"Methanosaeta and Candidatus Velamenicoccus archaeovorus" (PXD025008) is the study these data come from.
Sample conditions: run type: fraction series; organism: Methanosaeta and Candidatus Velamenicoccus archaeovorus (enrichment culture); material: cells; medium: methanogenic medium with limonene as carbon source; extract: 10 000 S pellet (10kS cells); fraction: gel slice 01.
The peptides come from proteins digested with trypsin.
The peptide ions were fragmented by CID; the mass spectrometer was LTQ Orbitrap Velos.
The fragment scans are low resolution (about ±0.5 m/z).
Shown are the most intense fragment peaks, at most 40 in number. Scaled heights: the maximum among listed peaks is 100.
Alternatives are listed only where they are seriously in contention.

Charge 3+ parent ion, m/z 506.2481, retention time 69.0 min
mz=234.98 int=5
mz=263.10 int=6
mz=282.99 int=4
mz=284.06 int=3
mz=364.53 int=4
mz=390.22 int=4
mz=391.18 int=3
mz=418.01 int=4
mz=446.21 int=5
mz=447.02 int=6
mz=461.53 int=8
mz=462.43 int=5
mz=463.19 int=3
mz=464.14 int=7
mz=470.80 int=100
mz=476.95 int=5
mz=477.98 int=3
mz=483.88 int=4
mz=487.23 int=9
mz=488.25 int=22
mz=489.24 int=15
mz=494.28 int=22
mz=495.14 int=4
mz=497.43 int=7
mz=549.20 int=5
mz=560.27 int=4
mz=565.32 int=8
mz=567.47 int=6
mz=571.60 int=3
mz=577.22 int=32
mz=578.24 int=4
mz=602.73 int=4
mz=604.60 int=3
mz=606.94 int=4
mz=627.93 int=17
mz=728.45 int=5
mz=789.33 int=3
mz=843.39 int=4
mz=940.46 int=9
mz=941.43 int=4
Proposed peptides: {"DFSNIPDYAFSLK": "99%"}
Formula: C71H101N15O22
Calculated mass: 1515.7246 Da
Share of listed intensity explained: 63%
Order not shown by the fragments: D1-F2, S3-N4, F10-K13
Peaks accounted for: 494.28 (y4), 565.32 (y5 +A), 728.45 (y6 +Y), 843.39 (y7 +D), 940.46 (y8 +P), 470.80 (y8²⁺), 627.93 (y11²⁺ +SNI), 263.10 (b2 +DF), 464.14 (b4 +SN), 577.22 (b5 +I), 789.33 (b7 +PD), 446.21 (b4-H2O), 560.27 (b5-NH3), 495.14 (y4 M+1), 578.24 (b5 M+1), 941.43 (y8 M+1)